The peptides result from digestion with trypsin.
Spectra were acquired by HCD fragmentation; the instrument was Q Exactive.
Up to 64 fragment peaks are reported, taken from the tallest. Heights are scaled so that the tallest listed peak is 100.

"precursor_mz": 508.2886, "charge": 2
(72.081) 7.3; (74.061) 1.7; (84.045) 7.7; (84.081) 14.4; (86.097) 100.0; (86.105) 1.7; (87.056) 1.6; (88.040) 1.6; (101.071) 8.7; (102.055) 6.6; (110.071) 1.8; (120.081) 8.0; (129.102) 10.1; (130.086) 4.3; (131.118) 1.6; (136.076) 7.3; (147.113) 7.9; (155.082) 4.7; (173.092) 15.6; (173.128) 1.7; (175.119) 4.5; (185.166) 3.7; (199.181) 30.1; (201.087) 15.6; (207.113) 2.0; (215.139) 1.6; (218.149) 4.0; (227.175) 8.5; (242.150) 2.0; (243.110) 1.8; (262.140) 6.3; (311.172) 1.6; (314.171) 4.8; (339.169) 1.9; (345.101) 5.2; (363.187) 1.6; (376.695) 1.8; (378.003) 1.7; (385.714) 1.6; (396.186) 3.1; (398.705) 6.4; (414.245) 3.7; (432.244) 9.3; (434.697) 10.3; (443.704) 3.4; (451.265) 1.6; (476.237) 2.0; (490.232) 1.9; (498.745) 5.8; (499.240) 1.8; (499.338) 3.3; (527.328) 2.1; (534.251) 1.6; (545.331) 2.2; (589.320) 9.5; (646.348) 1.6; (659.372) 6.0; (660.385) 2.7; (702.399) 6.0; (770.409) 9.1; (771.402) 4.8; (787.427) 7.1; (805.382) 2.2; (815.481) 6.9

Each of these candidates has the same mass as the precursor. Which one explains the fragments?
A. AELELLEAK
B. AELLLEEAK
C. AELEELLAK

B - AELLLEEAK.

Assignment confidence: secure
Fragment annotation: 147.113 y1 +K | 218.149 y2 +A | 476.237 y4 +EE | 589.320 y5 +L | 702.399 y6 +L | 815.481 y7 +L | 201.087 b2 +AE | 314.171 b3 +L | 129.102 y1-H2O | 130.086 y1-NH3 | 173.092 a2 | 199.181 internal-LL-CO | 227.175 internal-LL | 84.045 immonium E-H2O | 84.081 immonium K-NH3 | 86.097 immonium L/I | 102.055 immonium E